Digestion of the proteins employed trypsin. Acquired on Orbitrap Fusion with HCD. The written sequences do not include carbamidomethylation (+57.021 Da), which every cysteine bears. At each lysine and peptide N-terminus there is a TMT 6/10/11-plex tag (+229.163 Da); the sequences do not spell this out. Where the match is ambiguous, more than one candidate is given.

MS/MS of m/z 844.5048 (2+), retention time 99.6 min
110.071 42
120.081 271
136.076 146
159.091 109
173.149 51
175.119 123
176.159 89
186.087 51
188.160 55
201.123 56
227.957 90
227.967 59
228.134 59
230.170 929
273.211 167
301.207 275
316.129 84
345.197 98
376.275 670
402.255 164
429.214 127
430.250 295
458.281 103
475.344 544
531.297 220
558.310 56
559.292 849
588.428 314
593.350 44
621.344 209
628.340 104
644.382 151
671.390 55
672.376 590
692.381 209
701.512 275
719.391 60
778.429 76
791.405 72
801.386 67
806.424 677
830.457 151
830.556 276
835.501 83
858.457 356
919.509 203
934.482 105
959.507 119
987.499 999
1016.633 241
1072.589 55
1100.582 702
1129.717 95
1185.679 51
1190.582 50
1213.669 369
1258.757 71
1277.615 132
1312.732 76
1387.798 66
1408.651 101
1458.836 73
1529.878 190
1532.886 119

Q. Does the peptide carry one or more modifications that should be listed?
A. Yes. Modification(s): deamidation on Q2.

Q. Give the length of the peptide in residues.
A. 10 residues long.

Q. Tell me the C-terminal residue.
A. Lysine, K.

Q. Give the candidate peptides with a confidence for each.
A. AQ[Deamidated]ELWELIVK
Estimated confidence: near certain

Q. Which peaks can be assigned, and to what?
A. imm W = 159.09, cleaved tag = 230.17, a1 = 273.21, b1 = 301.21, internal WE = 316.13, y1 = 376.28, a2 = 402.26, internal ELW = 429.21, b2 = 430.25, y2 = 475.34, a3 = 531.30, b3 = 559.29, y3 = 588.43, a4 = 644.38, b4 = 672.38, y4 = 701.51, a5 = 830.46, y5 = 830.56, parent-H2O^2 = 835.50, b5 = 858.46, a6 = 959.51, b6 = 987.50, y6 = 1016.63, a7 = 1072.59, b7 = 1100.58, y7 = 1129.72, b8 = 1213.67, y8 = 1258.76, b9 = 1312.73, y9 = 1387.80

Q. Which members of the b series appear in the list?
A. b1, b2, b3, b4, b5, b6, b7, b8 and b9.